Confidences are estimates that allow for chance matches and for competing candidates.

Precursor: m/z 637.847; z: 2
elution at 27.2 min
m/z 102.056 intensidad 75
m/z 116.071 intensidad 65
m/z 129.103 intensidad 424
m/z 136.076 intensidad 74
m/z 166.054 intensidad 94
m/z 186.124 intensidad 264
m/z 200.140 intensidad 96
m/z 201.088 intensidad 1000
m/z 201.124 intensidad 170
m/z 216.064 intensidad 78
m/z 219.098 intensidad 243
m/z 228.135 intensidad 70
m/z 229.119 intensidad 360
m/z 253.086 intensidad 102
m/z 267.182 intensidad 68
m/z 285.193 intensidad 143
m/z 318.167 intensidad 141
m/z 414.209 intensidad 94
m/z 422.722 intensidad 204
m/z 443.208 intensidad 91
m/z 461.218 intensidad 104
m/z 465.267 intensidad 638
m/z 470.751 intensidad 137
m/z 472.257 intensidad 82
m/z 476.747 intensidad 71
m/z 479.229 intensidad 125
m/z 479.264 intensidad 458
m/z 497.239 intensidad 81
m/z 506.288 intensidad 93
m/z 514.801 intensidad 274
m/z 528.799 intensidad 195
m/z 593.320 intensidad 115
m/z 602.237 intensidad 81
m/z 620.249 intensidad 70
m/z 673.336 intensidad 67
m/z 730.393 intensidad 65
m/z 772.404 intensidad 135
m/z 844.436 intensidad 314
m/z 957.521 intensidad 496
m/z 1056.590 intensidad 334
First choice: GKVKEGMNIVEA
Probability correct: 0.99
Next best: -
Modified residues: none
Elemental formula: C54H95N15O18S
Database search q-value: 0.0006
Taxon: Mus musculus
Measured neutral mass: 1273.679 Da
Order taken from the database: G1-K2, K4-M7
Peaks accounted for:
m/z 102.056 intensidad 75 imm(E)
m/z 116.071 intensidad 65 none
m/z 129.103 intensidad 424 none
m/z 136.076 intensidad 74 none
m/z 166.054 intensidad 94 none
m/z 186.124 intensidad 264 b2
m/z 200.140 intensidad 96 int(NI-28)
m/z 201.088 intensidad 1000 y2-18
m/z 201.124 intensidad 170 int(VE-28)
m/z 216.064 intensidad 78 none
m/z 219.098 intensidad 243 y2
m/z 228.135 intensidad 70 int(NI)
m/z 229.119 intensidad 360 int(VE)
m/z 253.086 intensidad 102 none
m/z 267.182 intensidad 68 b3-18
m/z 285.193 intensidad 143 b3
m/z 318.167 intensidad 141 y3
m/z 414.209 intensidad 94 b8-17^2
m/z 422.722 intensidad 204 b8^2
m/z 443.208 intensidad 91 none
m/z 461.218 intensidad 104 none
m/z 465.267 intensidad 638 none
m/z 470.751 intensidad 137 b9-17^2
m/z 472.257 intensidad 82 none
m/z 476.747 intensidad 71 none
m/z 479.229 intensidad 125 none
m/z 479.264 intensidad 458 b9^2
m/z 497.239 intensidad 81 none
m/z 506.288 intensidad 93 none
m/z 514.801 intensidad 274 none
m/z 528.799 intensidad 195 b10^2
m/z 593.320 intensidad 115 b11^2
m/z 602.237 intensidad 81 none
m/z 620.249 intensidad 70 none
m/z 673.336 intensidad 67 none
m/z 730.393 intensidad 65 b7
m/z 772.404 intensidad 135 none
m/z 844.436 intensidad 314 b8
m/z 957.521 intensidad 496 b9
m/z 1056.590 intensidad 334 b10

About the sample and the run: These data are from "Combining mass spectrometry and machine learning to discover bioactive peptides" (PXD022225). The sample under study is from Mus musculus. Peptidome map of seven metabolically active mouse tissues (liver, muscle, ileum, brain, pancreas, epididymal and subcutaneous fat) from four diabetes-research mouse groups: leptin receptor-deficient db/db versus db/+ on C57BL/KS, and C57BL/6J on low-fat versus high-fat diet, with 12 animals per group. The data were used to train a machine learning model that ranks candidate bioactive peptides, some of which were then tested for function. The peptides went into the measurement without being digested by a protease. Ion dissociation was performed by HCD.